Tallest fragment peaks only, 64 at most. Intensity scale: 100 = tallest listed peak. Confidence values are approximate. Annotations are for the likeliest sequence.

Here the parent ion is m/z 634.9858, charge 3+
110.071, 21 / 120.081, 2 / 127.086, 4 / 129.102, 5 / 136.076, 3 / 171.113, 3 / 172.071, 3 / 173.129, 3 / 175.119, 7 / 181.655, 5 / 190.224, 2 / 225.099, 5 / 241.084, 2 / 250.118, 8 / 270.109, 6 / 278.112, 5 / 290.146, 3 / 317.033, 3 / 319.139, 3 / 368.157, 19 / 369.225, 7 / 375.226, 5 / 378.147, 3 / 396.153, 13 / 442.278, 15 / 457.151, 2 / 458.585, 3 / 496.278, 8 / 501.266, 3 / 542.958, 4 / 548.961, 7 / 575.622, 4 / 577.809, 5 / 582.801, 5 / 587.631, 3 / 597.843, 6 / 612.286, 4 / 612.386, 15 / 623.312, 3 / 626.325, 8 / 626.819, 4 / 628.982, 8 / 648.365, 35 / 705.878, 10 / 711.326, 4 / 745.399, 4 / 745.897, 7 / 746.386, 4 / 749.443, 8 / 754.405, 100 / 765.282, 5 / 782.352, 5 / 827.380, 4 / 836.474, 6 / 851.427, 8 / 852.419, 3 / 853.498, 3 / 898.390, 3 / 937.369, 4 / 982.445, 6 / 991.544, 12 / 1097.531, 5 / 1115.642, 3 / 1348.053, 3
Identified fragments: 175.119 -> y_1, 369.225 -> y_3, 853.498 -> y_8, 597.843 -> y_12++, 648.365 -> y_13++, 705.878 -> y_14++, 754.405 -> y_15++, 548.961 -> y_16+++, 396.153 -> b_3, 937.369 -> b_9, 836.474 -> y_8-NH3, 745.399 -> y_15-H2O++, 745.897 -> y_15-NH3++, 241.084 -> b_2-H2O, 368.157 -> a_3, 628.982 -> precursor-H2O+++, 171.113 -> int GI, 172.071 -> int GN, 110.071 -> immonium H
Sequences that fit:
- (ac)-TDHPDTGNGIGLTGRPPR | good
Mods: acetylation on the N-terminus | Chemical formula: C79H127N27O28 | Theoretical neutral mass: 1901.9344 Da | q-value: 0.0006 | Species: Mycobacterium tuberculosis | Measured neutral mass: 1901.936 Da | Residues the ladder does not order: T1-D2, G7-G9, G11-R15

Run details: Sample from Mycobacterium tuberculosis H37Rv. Digestion enzyme: trypsin. MS/MS acquired on Orbitrap Eclipse.